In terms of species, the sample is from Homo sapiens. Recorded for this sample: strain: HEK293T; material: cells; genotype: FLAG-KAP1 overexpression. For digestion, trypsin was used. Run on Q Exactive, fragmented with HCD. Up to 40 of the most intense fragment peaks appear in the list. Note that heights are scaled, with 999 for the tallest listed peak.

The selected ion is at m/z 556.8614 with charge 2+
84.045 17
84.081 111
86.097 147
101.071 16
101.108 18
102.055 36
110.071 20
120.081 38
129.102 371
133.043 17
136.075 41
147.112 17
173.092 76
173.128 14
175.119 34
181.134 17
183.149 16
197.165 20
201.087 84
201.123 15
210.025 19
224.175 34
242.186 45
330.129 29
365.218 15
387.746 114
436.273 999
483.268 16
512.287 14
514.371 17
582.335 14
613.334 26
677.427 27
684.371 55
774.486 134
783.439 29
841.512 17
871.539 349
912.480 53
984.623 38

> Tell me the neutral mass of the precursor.
1111.708 Da, i.e. (m/z − 1.00728) × 2.

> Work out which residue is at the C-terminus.
R = arginine.

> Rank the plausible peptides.
KLPPYIILR
Match confidence: 99%
Alternatives: n/a

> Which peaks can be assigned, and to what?
Imm-K-NH3 at 84.081, Imm-L/I at 86.097, a1 at 101.108, Imm-Y at 136.075, y1 at 175.119, b2-H2O at 224.175, b2 at 242.186, y6++ at 387.746, y7++ at 436.273, y4 at 514.371, y5 at 677.427, y6 at 774.486, y7 at 871.539, y8 at 984.623